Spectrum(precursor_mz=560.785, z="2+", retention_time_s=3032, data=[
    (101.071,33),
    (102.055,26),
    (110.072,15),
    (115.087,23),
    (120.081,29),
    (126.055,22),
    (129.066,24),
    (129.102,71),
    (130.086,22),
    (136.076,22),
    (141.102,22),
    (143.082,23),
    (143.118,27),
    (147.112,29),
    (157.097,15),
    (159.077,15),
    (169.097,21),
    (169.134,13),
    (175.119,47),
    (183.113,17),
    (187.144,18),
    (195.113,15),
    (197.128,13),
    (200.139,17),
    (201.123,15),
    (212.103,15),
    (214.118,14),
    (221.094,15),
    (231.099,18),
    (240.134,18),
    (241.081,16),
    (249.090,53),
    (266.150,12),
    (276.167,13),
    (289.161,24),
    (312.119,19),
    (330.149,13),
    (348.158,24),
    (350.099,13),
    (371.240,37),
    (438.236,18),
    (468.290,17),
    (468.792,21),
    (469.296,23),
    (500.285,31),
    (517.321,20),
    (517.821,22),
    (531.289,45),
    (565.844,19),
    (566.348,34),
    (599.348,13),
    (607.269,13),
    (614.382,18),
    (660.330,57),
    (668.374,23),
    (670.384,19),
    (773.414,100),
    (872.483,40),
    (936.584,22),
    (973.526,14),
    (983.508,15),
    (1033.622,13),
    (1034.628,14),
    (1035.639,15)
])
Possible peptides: {"M(+15.99)TVIELENR": 0.99}
Mods: oxidation on M1
Chemical formula: C46H81N13O17S
Calculated monoisotopic mass: 1119.5594 Da
Explained intensity: 31%
Bond coverage: 7 of 8
Fragment annotation:
773.41: y6
660.33: y5
249.09: b2
175.12: y1
531.29: y4
872.48: y7
102.06: immonium E
289.16: y2
348.16: b3
221.09: a2
973.53: y8
330.15: b3-18
266.15: y4^2+

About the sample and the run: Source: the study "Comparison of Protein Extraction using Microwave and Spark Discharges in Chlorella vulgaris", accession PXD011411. Organism of origin: Chlorella vulgaris. The study compares protein extraction from the green alga Chlorella vulgaris by classical microwave treatment and by a self-developed spark discharge (plasma), and looks at protein modifications to judge which method is gentler. Proteins were recovered from the supernatant and the pellet, processed either directly after treatment or after 2 h incubation on ice. Pellets bead-homogenised in TRIS/NaCl/TCEP buffer with CHAPS rinse; acetone precipitation, TCEP reduction, iodoacetamide alkylation, trypsin digestion, C18 stage-tip desalting; nano-LC reversed-phase C18 245 min gradient on Q Exactive, DDA Top10 HCD, label-free. Conditions of this sample: material: whole cells; treatment: spark discharge; extract: pellet; time: directly processed. Enzymatic digestion was performed using trypsin. Instrument and fragmentation method: Q Exactive, HCD.